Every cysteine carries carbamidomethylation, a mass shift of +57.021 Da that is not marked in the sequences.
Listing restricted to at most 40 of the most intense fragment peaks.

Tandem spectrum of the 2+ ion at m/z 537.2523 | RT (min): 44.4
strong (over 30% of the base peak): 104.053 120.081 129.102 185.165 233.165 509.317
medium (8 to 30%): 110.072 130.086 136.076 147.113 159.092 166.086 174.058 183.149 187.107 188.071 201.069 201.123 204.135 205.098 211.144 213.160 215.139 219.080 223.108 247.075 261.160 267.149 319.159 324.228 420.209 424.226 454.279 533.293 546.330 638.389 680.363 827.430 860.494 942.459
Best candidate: MDFFLTN(+0.98)GK (confidence 99%)
Modified residues: deamidation on N7 | Formula: C49H72N10O15S | Calculated monoisotopic mass: 1072.4899 Da | Error: +0.1 ppm | Matched intensity: 54% | Bond coverage: 8 of 8 | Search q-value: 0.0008 | From protein: Elongator complex protein 2 (ELP2, P42935) | Observed mass: 1072.490 Da | Residues whose order the peaks leave open: none
Ion assignments: 147.113 y(1) | 204.135 y(2) | 319.159 y(3) | 420.209 y(4) | 533.293 y(5) | 267.149 y(5)(2+) | 680.363 y(6) | 827.430 y(7) | 942.459 y(8) | 247.075 b(2) | 129.102 y(1)-H2O | 130.086 y(1)-NH3 | 187.107 y(2)-NH3 | 219.080 a(2) | 215.139 int LT | 233.165 int FL-CO | 261.160 int FL | 104.053 immonium M | 120.081 immonium F

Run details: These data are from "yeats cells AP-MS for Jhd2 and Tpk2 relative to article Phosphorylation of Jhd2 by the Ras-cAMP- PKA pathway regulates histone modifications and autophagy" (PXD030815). The origin of the sample is Saccharomyces cerevisiae. Experimental condition: material: affinity-purified protein complexes from cell lysate; medium: YPD rich medium; time: grown to OD600 1.0; extract: anti-FLAG or IgG bead affinity purification, on-bead trypsin digest. The peptides come from proteins digested with trypsin. Mass spectrometer Q Exactive HF, fragmentation HCD.